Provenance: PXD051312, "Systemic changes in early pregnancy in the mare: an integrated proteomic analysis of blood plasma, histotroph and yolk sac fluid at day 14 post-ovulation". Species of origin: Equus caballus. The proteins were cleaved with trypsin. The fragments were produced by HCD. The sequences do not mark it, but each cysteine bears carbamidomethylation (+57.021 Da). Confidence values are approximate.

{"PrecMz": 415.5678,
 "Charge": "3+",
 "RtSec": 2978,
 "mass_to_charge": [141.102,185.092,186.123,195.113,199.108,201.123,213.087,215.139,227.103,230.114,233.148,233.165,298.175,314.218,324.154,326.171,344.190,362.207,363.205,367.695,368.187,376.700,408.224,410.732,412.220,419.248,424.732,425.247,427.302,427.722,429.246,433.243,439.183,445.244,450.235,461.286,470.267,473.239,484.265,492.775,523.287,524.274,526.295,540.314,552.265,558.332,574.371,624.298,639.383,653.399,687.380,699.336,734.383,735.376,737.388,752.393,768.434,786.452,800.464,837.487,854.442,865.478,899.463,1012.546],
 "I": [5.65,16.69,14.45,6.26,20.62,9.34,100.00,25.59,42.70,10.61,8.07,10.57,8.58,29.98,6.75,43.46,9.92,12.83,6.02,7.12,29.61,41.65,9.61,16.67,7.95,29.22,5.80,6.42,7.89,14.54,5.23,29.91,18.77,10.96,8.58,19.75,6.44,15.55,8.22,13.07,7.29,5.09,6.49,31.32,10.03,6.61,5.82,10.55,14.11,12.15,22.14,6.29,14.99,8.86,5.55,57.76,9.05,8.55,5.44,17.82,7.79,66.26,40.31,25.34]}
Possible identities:
1. KGKPEPDIFLT 99%
Formula: C58H93N13O17 | Share of listed intensity explained: 48% | Source protein: Pseudouridine 5'-phosphatase (PUDP, F6Q1R8) | Position in protein: 150-160 | Neutral mass: 1243.682 Da | Peptide ends: one end was not made by the enzyme
Matched peaks: 233.148 is y2, 186.123 is b2, 314.218 is b3, 540.314 is b5, 752.393 is b7, 376.700 is b7^2, 865.478 is b8, 433.243 is b8^2, 1012.546 is b9, 215.139 is y2-H2O, 362.207 is y3-H2O, 523.287 is b5-NH3, 734.383 is b7-H2O, 367.695 is b7-H2O^2, 368.187 is b7-NH3^2, 424.732 is b8-NH3^2, 837.487 is a8, 324.154 is internal PEP, 326.171 is internal PDI, 412.220 is internal GKPE, 439.183 is internal PEPD, 473.239 is internal PDIF, 552.265 is internal PEPDI, 699.336 is internal PEPDIF